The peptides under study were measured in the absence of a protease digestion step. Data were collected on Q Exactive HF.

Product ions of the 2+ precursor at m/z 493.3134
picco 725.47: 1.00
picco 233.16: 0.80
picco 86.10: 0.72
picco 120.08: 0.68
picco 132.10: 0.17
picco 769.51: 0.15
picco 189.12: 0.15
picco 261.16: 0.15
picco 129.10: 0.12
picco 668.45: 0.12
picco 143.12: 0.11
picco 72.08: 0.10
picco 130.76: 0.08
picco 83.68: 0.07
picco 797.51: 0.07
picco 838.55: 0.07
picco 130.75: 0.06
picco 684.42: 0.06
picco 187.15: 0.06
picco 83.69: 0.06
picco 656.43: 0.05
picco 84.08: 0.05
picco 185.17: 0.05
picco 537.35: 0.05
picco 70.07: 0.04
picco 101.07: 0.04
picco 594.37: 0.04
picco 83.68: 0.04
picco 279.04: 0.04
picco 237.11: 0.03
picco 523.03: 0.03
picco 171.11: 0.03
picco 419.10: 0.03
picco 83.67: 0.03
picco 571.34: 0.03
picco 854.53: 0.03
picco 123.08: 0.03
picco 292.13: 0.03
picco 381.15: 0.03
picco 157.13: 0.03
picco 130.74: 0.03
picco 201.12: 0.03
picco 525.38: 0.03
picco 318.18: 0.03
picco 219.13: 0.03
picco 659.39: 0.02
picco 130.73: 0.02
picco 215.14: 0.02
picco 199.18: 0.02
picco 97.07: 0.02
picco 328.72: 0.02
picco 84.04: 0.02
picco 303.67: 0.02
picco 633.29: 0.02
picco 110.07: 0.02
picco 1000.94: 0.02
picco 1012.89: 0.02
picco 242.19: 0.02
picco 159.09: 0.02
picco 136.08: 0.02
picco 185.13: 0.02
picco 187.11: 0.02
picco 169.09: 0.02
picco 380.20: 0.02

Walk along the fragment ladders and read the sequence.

The precursor ion (m/z 493.3134, charge 2+) has a neutral mass of 984.612 Da.

y ladder as read from the C-terminus, with water plus a proton (19.018) as the base:
y1 132.10: +113.08 = L/I
y2 189.12: +57.02 = G
y? 668.45: +479.33 = a gap of unknown composition
y? 725.47: +57.02 = G
y? 838.55: +113.08 = L/I
Gap from the last y ion to MH+: 147.07 = F

The b ladder begins at 1.007 (a proton) and is read from the N-terminus:
b2 261.16: +260.15 = a gap that may be F + L/I (this step gives no order)
b3 318.18: +57.02 = G
b5 571.34: +253.16 = a gap that may be P + R (this step gives no order)
b6 684.42: +113.08 = L/I
b7 797.51: +113.09 = L/I
b8 854.53: +57.02 = G
Step from the final b ion to the whole peptide (MH+ - H2O): 113.08 = L/I

Together the steps give FLG<253.16>LLGL, with each open stretch written as its mass. Read L as L or I.

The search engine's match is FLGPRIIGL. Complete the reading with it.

253.16 = PR (calculated 253.154)
The peptide's calculated mass is 984.612 Da.

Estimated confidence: firm
Annotated peaks: 132.10 (y1), 189.12 (y2), 668.45 (y6), 725.47 (y7), 838.55 (y8), 261.16 (b2), 318.18 (b3), 571.34 (b5), 684.42 (b6), 797.51 (b7), 854.53 (b8), 171.11 (y2-H2O), 233.16 (a2), 656.43 (a6), 769.51 (a7), 537.35 (internal-PRIIG), 70.07 (immonium P), 86.10 (immonium L/I), 120.08 (immonium F)